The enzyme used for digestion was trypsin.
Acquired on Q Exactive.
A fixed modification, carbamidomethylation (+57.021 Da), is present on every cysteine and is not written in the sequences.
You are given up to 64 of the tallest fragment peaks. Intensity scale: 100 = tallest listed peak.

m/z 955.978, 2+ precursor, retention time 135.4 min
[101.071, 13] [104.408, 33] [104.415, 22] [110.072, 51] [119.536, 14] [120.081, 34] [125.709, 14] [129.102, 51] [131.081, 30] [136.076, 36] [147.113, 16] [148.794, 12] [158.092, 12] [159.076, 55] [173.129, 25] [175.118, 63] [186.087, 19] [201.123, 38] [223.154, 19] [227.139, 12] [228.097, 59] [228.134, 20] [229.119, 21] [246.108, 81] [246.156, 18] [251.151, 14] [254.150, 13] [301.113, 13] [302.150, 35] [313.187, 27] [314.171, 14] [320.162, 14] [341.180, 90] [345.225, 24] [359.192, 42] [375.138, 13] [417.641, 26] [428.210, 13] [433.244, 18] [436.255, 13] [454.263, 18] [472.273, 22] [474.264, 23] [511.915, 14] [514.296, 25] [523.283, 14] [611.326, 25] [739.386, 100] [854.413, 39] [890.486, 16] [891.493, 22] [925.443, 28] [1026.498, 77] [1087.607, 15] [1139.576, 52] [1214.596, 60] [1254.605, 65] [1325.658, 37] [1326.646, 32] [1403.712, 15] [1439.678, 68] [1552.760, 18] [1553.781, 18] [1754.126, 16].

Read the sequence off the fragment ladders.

With m/z 955.978 and charge 2+, the precursor has a neutral mass of 1909.941 Da.

y series, C-terminal end first, starting from the mass of water plus a proton (19.018):
y1 175.118: +156.100 = R
y2 246.156: +71.038 = A
y3 345.225: +99.069 = V
y4 474.264: +129.039 = E
y5 611.326: +137.062 = H
y? 739.386: +128.060 = a gap (could be Q, or A + G, in either order)
y? 854.413: +115.027 = D
y? 925.443: +71.030 = A
y? 1026.498: +101.055 = T
y? 1139.576: +113.078 = L/I
y? 1254.605: +115.029 = D
y? 1325.658: +71.053 = A
What remains between the final y ion and the whole peptide (MH+)? 585.29 = an unassigned stretch

b ladder as read from the N-terminus, with a proton (1.007) as the base:
b2 159.076: +158.069 = a gap (could be A + S, or G + T, in either order)
b3 246.108: +87.032 = S
b4 359.192: +113.084 = L/I
b5 472.273: +113.081 = L/I

Between the cleavages of b 472.273 and y 1325.658, by the precursor mass: 114.03 = N

Putting the steps together: [gap 158.069]SLLNADLTAD[gap 128.060]HEVAR. This is not a full sequence. Each L may be isoleucine.

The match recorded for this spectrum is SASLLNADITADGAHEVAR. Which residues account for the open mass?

Gap 158.069 -> SA (158.069)
Gap 128.060 -> GA (128.059)
Total: 1909.949 Da calculated, 1909.941 Da from the precursor.

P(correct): 99%
Fragment annotation: Imm-H (110.072); a2+ (131.081); y1-NH3+ (158.092); b2+ (159.076); internal SL-CO (173.129); y1+ (175.118); internal NA (186.087); internal SL (201.123); b3-H2O+ (228.097); internal LN (228.134); internal DI (229.119); b3+ (246.108); y2+ (246.156); internal NAD (301.113); b4-H2O+ (341.180); y3+ (345.225); b4+ (359.192); b5-H2O+ (454.263); b5+ (472.273); y4+ (474.264); y5+ (611.326); y7+ (739.386); y8+ (854.413); y9+ (925.443); y10+ (1026.498); y11+ (1139.576); y12+ (1254.605); y13+ (1325.658); y14+ (1439.678); y15+ (1552.760)